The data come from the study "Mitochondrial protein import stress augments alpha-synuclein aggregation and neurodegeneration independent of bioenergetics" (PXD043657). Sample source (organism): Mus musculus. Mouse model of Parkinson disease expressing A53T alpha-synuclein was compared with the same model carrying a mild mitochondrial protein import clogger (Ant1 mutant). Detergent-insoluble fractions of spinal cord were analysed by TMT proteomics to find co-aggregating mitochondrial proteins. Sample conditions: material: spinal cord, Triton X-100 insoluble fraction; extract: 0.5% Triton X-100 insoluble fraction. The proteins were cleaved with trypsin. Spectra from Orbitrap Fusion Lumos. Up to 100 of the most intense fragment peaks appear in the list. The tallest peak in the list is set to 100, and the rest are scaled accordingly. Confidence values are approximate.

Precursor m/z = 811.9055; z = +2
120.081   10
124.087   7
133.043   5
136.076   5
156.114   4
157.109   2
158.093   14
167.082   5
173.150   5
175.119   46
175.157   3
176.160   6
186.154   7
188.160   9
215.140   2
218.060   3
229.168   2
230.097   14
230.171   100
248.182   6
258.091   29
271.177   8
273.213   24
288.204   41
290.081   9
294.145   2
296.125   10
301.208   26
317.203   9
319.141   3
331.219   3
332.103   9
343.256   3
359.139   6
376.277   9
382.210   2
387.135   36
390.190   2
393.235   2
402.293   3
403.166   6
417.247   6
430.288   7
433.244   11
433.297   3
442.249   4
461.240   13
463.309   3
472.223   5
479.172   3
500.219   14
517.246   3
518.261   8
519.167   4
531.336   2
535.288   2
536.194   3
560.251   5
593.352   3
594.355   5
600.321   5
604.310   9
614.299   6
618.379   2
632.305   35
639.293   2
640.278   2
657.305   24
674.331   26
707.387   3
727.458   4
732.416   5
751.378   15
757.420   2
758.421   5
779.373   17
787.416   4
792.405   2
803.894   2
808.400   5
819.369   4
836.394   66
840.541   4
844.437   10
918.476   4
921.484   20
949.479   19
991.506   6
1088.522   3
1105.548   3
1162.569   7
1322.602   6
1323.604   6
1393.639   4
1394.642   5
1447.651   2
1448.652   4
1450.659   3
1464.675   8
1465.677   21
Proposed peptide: (tmt)-AC(cam)GNFGIPC(cam)ELR
Confidence: high, 99%
PTMs: a TMT 6/10/11-plex tag on the N-terminus, carbamidomethylation on C2 and carbamidomethylation on C9
Backbone bonds with an ion: 10 of 11
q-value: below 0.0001
Protein match: Bifunctional phosphoribosylaminoimidazole carboxylase/phosphoribosylaminoimidazole succinocarboxamide synthetase (Paics, Q9DCL9)
Position in protein: 287-298
Organism: Mus musculus
Neutral mass: 1621.796 Da
Order not shown by the fragments: P8-C9
Ion assignments:
120.081 Imm-F
133.043 Imm-C(cam)
157.109 y1-H2O
158.093 y1-NH3
175.119 y1
218.060 int(C(cam)G)
230.097 int(PC(cam)-CO)
230.171 tag ion
258.091 int(PC(cam))
271.177 y2-NH3
273.213 a1
288.204 y2
290.081 int(C(cam)E)
301.208 b1
319.141 int(GNF)
332.103 int(C(cam)GN)
387.135 int(PC(cam)E)
403.166 int(C(cam)EL)
417.247 y3
433.244 a2
461.240 b2
479.172 int(C(cam)GNF)
500.219 int(IPC(cam)E)
518.261 b3
560.251 y4-NH3
604.310 a4
614.299 b4-H2O
632.305 b4
657.305 y5-NH3
674.331 y5
751.378 a5
779.373 b5
787.416 y6
808.400 a6
819.369 b6-NH3
836.394 b6
844.437 y7
921.484 a7
949.479 b7
991.506 y8
1088.522 y9-NH3
1105.548 y9
1162.569 y10
1322.602 y11
1323.604 y11 13C